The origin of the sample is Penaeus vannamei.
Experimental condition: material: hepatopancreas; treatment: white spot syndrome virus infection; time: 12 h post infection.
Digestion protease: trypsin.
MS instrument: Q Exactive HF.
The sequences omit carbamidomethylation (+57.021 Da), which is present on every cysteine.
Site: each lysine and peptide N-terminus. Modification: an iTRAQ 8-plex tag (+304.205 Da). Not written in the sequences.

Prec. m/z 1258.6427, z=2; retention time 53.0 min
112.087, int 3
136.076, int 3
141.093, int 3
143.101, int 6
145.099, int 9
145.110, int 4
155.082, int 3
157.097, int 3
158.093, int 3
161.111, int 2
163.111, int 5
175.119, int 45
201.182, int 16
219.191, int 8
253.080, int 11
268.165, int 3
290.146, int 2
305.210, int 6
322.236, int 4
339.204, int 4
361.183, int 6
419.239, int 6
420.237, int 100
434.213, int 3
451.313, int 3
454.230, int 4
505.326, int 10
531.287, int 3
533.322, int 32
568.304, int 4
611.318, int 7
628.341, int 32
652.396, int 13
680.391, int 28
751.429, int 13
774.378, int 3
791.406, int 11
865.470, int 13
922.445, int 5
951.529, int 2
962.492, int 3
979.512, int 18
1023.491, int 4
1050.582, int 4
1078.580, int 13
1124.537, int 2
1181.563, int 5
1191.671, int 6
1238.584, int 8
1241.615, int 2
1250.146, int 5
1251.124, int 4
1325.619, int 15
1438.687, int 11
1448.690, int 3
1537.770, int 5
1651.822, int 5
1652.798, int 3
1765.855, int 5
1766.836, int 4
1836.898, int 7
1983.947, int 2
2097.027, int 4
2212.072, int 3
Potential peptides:
#1 DLFANNVLSGGTTMYPGIADR: high, 99%
Calculated monoisotopic mass: 2515.2684 Da; Precursor error: +1.0 ppm; Share of listed intensity explained: 81%; Order not fixed by the main ion series: G17-I18
Interpreted peaks: y1 (175.119) | y2 (290.146) | y3 (361.183) | y5 (531.287) | y6 (628.341) | y7 (791.406) | y8 (922.445) | y9 (1023.491) | y10 (1124.537) | y11 (1181.563) | y12 (1238.584) | y13 (1325.619) | y14 (1438.687) | y15 (1537.770) | y16 (1651.822) | y17 (1765.855) | y18 (1836.898) | y19 (1983.947) | y20 (2097.027) | b1 (420.237) | b2 (533.322) | b3 (680.391) | b4 (751.429) | b5 (865.470) | b6 (979.512) | b7 (1078.580) | b8 (1191.671) | y1-NH3 (158.093) | y6-NH3 (611.318) | y7-NH3 (774.378) | b6-NH3 (962.492) | a2 (505.326) | a3 (652.396) | a7 (1050.582) | int. PG (155.082) | int. PGI (268.165) | int. PGIA (339.204) | int. PGIAD (454.230) | imm. R-NH3 (112.087) | imm. Y (136.076) | tag ion (305.210)